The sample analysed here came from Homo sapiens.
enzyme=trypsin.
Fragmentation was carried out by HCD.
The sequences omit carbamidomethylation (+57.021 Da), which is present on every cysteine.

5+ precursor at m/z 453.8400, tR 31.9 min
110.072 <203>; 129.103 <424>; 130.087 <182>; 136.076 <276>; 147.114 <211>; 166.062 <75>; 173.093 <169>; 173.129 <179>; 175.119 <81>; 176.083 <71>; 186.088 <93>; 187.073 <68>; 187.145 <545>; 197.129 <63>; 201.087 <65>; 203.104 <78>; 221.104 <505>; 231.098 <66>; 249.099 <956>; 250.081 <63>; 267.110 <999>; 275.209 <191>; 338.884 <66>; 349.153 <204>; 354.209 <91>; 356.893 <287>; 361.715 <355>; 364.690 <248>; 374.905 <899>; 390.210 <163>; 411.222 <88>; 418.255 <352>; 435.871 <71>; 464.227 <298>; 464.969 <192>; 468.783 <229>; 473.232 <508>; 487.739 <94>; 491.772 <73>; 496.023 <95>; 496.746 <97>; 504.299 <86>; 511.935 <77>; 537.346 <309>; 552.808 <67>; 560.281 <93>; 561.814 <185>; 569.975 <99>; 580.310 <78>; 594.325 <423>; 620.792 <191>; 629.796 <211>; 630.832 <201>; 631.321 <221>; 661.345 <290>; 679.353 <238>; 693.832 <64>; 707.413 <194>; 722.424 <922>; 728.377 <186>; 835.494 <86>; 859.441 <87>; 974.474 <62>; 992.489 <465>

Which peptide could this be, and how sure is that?
EHPGRPPSSPTDATIGQYVKK
Confidence in the match: near certain

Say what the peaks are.
147.114 [y1] | 275.209 [y2] | 537.346 [y4] | 722.424 [y6] | 361.715 [y6²⁺] | 418.255 [y7²⁺] | 468.783 [y8²⁺] | 504.299 [y9²⁺] | 561.814 [y10²⁺] | 267.110 [b2] | 473.232 [b9²⁺] | 629.796 [b12²⁺] | 129.103 [y1-H2O] | 130.087 [y1-NH3] | 552.808 [y10-H2O²⁺] | 249.099 [b2-H2O] | 464.227 [b9-H2O²⁺] | 620.792 [b12-H2O²⁺] | 173.093 [AT internal] | 186.088 [GQ internal] | 187.073 [DA internal] | 349.153 [GQY internal] | 110.072 [immonium H] | 136.076 [immonium Y]

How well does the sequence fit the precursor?
The mass error is +3.8 ppm, as the calculated m/z is 453.8383.

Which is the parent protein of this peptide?
KN motif and ankyrin repeat domain-containing protein 4 (KANK4, Q5T7N3), residues 546 to 566.